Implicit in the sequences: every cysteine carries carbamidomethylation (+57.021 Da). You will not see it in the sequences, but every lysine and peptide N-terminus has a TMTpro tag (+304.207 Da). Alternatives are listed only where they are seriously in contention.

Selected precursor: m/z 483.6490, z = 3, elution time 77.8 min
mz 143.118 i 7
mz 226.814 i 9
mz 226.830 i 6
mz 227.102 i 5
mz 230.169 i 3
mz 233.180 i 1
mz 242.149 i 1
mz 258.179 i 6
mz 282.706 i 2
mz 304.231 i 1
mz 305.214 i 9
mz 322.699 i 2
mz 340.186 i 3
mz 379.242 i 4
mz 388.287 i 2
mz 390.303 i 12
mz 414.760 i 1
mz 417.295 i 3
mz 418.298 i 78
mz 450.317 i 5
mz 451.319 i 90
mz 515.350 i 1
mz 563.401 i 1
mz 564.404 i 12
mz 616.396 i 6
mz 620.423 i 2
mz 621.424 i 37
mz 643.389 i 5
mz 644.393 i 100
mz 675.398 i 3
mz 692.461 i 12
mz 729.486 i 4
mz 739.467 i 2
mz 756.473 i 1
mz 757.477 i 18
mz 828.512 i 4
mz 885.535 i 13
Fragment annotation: 451.319 y1, 564.404 y2, 282.706 y2++, 621.424 y3, 692.461 y4, 418.298 b1, 515.350 b2, 644.393 b3, 757.477 b4, 828.512 b5, 885.535 b6, 739.467 b4-H2O, 390.303 a1, 616.396 a3, 729.486 a4, 227.102 PE internal, 242.149 LAG internal, 340.186 PEL internal, 305.214 intact tag
Candidate: IPELAGIK
P(correct): 0.99
Not ruled out: none in contention
PTMs: only the fixed ones | Chemical formula: C55[13C]14H119N11[15N]4O17 | Theoretical neutral mass: 1447.9259 Da | Intensity explained: 87% | Bond coverage: 7 of 7 | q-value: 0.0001 | Residues the ladder does not order: none

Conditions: The peptides result from digestion with trypsin. The data come from Orbitrap Fusion Lumos.